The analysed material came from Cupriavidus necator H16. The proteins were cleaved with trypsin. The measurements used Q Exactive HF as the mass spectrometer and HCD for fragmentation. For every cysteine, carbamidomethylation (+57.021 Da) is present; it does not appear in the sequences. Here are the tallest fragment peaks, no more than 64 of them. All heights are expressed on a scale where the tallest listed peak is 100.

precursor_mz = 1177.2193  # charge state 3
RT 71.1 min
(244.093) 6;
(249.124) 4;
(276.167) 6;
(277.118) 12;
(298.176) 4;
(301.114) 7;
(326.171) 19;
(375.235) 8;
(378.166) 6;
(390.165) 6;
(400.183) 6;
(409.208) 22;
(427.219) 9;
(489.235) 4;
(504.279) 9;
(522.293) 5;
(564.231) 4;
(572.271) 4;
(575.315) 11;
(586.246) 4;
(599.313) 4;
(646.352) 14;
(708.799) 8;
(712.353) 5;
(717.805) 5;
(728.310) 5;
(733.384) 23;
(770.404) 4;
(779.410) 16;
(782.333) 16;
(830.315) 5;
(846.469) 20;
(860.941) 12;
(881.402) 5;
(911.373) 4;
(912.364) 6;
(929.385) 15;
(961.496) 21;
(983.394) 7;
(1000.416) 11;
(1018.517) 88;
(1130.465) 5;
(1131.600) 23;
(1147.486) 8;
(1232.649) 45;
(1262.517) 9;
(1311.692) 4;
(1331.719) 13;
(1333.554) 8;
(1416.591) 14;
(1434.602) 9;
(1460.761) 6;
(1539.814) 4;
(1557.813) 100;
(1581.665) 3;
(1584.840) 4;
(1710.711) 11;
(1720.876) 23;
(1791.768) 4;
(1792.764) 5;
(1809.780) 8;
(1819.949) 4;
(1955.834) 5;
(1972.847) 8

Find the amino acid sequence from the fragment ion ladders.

From precursor m/z 1177.2193 and charge 3+, the neutral mass comes to 3528.636 Da.

The y series goes from the C-terminus, and its starting value is water plus a proton (19.018):
y2 276.167: +257.149 = possibly E + K, or R + T (order not shown)
y3 375.235: +99.068 = V
y4 504.279: +129.044 = E
y5 575.315: +71.036 = A
y6 646.352: +71.037 = A
y7 733.384: +87.032 = S
y8 846.469: +113.085 = L/I
y9 961.496: +115.027 = D
y10 1018.517: +57.021 = G
y11 1131.600: +113.083 = L/I
y12 1232.649: +101.049 = T
y13 1331.719: +99.070 = V
y14 1460.761: +129.042 = E
y15 1557.813: +97.052 = P
y16 1720.876: +163.063 = Y
y17 1819.949: +99.073 = V
End of the y ladder to MH+: 1709.69 = an unassigned stretch

Reading the b ions from the N-terminus, with a proton (1.007) as the start:
b2 244.093: +243.086 = possibly D + Q, or E + N, or G + W (order not shown)
b3 301.114: +57.021 = G
b4 400.183: +99.069 = V
b? 586.246: +186.063 = possibly W, or A + D, or E + G (order not shown)
b? 830.315: +244.069 = possibly D + E, or M(+15.99) + P (order not shown)
b? 929.385: +99.070 = V
b? 1000.416: +71.031 = A
b? 1147.486: +147.070 = F
b? 1262.517: +115.031 = D
b? 1333.554: +71.037 = A
b? 1434.602: +101.048 = T
b? 1581.665: +147.063 = F
b? 1710.711: +129.046 = E
b? 1809.780: +99.069 = V
b? 1972.847: +163.067 = Y

The steps fix <243.086>GV<186.063><244.069>VAFDATFEVYPEVTLGDLSAAEV<257.149>, where a mass stands for residues that they leave open. I and L are not distinguished.

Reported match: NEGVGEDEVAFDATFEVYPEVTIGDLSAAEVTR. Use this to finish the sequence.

243.086: NE, 243.086 by calculation
186.063: GE, 186.064 by calculation
244.069: DE, 244.070 by calculation
257.149: TR, 257.149 by calculation
Peptide mass: 3528.642 Da (calculated).

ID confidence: very high
Matched peaks: b2 (244.09), int TF (249.12), y2 (276.17), int FE (277.12), b3 (301.11), int PEV (326.17), y3 (375.24), int TFE (378.17), int YPE (390.17), b4 (400.18), int PEVT (427.22), int EVYP (489.24), y4 (504.28), y5 (575.32), b6 (586.25), y6 (646.35), y7 (733.38), y15-18^2+ (770.40), y15^2+ (779.41), b8 (830.32), y8 (846.47), y16^2+ (860.94), b9-18 (911.37), b9-17 (912.36), b9 (929.39), y9 (961.50), b10-17 (983.39), b10 (1000.42), y10 (1018.52), b11-17 (1130.47), y11 (1131.60), b11 (1147.49), y12 (1232.65), b12 (1262.52), y13 (1331.72), b13 (1333.55), b14-18 (1416.59), b14 (1434.60), y14 (1460.76), y15-18 (1539.81), y15 (1557.81), b15 (1581.67), b16 (1710.71), y16 (1720.88), b17-18 (1791.77), b17-17 (1792.76), b17 (1809.78), y17 (1819.95), b18-17 (1955.83), b18 (1972.85)